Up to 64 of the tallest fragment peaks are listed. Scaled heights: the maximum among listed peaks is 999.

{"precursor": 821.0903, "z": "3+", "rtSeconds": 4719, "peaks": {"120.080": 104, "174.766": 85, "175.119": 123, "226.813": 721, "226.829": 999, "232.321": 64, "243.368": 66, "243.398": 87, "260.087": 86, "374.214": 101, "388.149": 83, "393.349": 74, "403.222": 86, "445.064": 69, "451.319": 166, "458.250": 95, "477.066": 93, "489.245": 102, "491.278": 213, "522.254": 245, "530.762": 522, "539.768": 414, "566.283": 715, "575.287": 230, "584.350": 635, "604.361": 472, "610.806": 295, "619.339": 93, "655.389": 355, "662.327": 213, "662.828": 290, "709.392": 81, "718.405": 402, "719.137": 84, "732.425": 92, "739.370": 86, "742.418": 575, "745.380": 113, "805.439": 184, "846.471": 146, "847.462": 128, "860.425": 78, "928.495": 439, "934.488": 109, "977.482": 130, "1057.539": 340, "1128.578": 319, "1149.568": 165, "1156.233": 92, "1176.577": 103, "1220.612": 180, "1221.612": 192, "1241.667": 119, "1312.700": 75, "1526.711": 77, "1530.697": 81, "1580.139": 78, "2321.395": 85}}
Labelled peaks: 175.119 is y1+ +R | 374.214 is y3+ +QA | 584.350 is y5+ +PI | 655.389 is y6+ +A | 742.418 is y7+ +S | 928.495 is y8+ +W | 1057.539 is y9+ +E | 1128.578 is y10+ +A | 1241.667 is y11+ +L | 1312.700 is y12+ +A | 491.278 is b2+ +(+304.21)-DA | 604.361 is b3+ +L | 718.405 is b4+ +N | 805.439 is b5+ +S | 977.482 is b7+ +GD | 1149.568 is b9+ +TA | 1220.612 is b10+ +A | 260.087 is int. SGD | 1221.612 is b10+ isotope
Likeliest peptide: (+304.21)-DALNSGDTAALAEWSAPIQAR, 0.99
Mods: a TMTpro tag on the N-terminus; Error: -3.2 ppm; Matched intensity: 41%; Neutral mass: 2460.249 Da; Residues whose order the peaks leave open: D1-A2, G6-D7, T8-A9, P17-I18, Q19-A20

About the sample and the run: Proteins were proteolysed with trypsin. The experiment used Orbitrap Fusion Lumos as its mass spectrometer.